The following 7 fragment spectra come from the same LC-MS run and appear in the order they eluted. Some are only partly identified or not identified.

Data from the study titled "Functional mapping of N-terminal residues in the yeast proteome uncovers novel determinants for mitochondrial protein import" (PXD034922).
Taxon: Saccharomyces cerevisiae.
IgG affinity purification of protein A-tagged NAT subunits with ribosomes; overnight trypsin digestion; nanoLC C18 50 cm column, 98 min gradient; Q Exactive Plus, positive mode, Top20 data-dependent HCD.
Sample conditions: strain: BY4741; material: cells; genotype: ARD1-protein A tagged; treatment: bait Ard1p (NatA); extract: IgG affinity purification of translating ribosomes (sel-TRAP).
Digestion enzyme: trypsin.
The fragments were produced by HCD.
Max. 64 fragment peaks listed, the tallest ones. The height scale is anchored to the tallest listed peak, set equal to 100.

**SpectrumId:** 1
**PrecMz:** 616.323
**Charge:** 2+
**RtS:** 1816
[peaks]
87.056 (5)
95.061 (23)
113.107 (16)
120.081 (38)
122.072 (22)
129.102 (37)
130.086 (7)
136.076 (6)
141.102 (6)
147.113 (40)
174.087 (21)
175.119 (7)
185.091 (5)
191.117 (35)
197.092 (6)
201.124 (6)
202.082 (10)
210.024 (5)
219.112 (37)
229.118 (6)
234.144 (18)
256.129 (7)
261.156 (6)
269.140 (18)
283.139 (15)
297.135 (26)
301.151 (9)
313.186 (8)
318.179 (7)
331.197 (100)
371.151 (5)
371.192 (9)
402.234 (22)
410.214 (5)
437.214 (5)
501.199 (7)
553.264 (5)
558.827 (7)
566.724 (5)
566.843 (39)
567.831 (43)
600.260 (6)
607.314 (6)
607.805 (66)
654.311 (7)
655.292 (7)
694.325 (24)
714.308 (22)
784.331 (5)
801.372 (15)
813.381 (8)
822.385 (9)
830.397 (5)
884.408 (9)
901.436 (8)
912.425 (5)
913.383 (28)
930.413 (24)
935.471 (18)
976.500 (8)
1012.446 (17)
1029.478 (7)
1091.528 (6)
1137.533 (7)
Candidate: none found

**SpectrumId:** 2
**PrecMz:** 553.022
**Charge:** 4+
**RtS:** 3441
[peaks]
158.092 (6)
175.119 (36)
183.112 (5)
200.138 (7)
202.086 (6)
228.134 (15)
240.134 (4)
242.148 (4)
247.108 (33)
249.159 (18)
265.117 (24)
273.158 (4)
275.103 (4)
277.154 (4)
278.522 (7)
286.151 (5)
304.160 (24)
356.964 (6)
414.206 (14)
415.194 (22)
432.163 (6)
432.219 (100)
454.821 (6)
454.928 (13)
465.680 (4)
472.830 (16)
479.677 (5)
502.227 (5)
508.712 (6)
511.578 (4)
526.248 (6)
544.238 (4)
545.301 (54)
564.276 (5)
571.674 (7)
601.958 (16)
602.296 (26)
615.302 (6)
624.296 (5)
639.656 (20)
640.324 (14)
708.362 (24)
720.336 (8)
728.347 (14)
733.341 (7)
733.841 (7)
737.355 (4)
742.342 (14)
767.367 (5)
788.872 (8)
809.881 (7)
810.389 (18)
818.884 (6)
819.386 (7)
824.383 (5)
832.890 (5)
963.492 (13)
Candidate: unassigned

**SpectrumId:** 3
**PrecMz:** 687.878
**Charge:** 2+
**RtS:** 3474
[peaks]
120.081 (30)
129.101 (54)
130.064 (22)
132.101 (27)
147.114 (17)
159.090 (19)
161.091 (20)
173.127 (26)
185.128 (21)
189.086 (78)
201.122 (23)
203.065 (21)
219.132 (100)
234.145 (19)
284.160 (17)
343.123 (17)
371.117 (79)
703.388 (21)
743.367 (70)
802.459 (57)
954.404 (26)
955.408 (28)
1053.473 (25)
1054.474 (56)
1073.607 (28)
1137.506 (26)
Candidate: SDVSALVELNISK
Probability: 0.95
Modified residues: none
Formula: C59H103N15O22
Protein match: 3-hydroxy-3-methylglutaryl-coenzyme A reductase 2 (HMG2, P12684)
Species: Saccharomyces cerevisiae
Ions assigned: {"y1-H2O+": 129.101, "y1+": 147.114, "b2+": 203.065, "y2+": 234.145, "y6+": 703.388, "y7+": 802.459, "y10+": 1073.607}

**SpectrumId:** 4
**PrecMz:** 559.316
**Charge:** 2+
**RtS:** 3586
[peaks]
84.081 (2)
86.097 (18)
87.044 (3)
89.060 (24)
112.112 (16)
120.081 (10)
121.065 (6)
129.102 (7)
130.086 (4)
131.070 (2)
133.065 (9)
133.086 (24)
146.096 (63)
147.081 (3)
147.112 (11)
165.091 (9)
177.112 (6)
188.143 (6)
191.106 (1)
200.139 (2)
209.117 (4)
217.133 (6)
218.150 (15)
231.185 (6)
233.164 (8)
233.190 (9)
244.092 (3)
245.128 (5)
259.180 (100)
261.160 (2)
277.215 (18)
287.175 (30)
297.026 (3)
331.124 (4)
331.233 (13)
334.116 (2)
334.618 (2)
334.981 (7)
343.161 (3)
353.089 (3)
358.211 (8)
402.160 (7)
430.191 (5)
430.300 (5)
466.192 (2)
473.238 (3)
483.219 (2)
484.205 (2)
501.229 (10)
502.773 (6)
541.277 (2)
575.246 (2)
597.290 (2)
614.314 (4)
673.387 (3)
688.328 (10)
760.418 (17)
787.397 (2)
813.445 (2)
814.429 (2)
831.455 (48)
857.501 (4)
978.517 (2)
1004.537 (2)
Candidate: AEVMKEVIAK
Probability: 0.50
Could also be: something unlisted (confidence 0.50)
Ions assigned: {"immonium K-NH3": 84.081, "immonium L/I": 86.097, "y1-H2O+": 129.102, "y1-NH3+": 130.086, "y1+": 147.112, "y2-H2O+": 200.139, "y2+": 218.150, "y3+": 331.233, "y4+": 430.300, "b5-H2O+": 541.277, "b6+": 688.328, "b7+": 787.397}

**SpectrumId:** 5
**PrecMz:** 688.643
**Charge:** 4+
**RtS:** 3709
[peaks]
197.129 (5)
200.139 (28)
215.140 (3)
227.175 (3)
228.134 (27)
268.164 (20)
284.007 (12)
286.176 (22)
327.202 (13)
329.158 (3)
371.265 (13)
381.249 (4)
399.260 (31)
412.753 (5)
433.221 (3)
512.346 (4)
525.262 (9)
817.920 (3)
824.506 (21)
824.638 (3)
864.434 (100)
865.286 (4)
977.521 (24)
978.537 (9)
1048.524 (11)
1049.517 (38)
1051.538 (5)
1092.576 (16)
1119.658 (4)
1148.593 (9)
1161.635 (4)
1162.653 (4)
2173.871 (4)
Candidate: no reliable match

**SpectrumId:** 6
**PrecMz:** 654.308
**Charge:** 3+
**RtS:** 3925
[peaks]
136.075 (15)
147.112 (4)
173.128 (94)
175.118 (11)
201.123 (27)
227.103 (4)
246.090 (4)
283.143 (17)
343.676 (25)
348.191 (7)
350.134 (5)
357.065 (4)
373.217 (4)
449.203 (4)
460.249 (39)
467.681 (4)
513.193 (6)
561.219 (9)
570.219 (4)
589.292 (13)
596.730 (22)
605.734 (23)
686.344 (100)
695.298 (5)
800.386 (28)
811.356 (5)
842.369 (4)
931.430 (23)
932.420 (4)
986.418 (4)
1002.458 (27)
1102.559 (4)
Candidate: unknown

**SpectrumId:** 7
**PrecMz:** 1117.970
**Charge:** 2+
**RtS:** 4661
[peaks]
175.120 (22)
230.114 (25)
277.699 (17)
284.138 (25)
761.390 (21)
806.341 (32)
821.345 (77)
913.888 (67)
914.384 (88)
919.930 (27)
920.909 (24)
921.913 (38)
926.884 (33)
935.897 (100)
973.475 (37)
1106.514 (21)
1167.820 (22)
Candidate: no reliable match